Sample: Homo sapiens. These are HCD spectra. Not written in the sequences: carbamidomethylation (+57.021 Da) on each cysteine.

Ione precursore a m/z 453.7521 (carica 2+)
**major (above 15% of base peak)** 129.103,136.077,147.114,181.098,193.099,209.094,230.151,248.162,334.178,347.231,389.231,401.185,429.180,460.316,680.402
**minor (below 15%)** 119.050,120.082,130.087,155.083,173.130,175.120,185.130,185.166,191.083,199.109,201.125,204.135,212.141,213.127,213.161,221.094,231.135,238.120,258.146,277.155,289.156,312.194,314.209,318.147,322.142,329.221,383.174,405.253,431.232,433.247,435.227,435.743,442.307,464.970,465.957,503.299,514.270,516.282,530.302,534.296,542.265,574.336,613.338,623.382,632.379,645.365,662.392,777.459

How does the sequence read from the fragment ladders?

The uncharged mass of the precursor at m/z 453.7521 (2+) is 905.490 Da.

Beginning at water plus a proton (19.018), read the y ions from the C-terminus:
y1 147.114: +128.096 = K
y2 248.162: +101.048 = T
y3 347.231: +99.069 = V
y4 460.316: +113.085 = L/I
y5 623.382: +163.066 = Y
y6 680.402: +57.020 = G
y7 777.459: +97.057 = P
Subtracting the last y ion from MH+: 129.04 = E

Peptide matched to the spectrum: EPGYLVTK, computed mass 905.486 Da. Caveat: nothing in these steps tells L from I.

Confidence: very high, 99%
Ions assigned: 129.10 (y1-H2O) | 130.09 (y1-NH3) | 136.08 (Imm-Y) | 147.11 (y1) | 155.08 (internal-PG) | 173.13 (internal-VT-CO) | 185.17 (internal-LV-CO) | 193.10 (internal-GY-CO) | 199.11 (a2) | 201.13 (internal-VT) | 209.09 (b2-H2O) | 213.16 (internal-LV) | 221.09 (internal-GY) | 230.15 (y2-H2O) | 231.14 (y2-NH3) | 248.16 (y2) | 277.16 (internal-YL) | 312.19 (y5 2+) | 314.21 (internal-LVT) | 318.15 (internal-PGY) | 329.22 (y3-H2O) | 334.18 (internal-GYL) | 347.23 (y3) | 389.23 (y7 2+) | 429.18 (b4-H2O) | 431.23 (internal-PGYL) | 433.25 (internal-GYLV) | 442.31 (y4-H2O) | 460.32 (y4) | 530.30 (internal-PGYLV) | 542.27 (b5-H2O) | 623.38 (y5) | 662.39 (y6-H2O) | 680.40 (y6) | 777.46 (y7)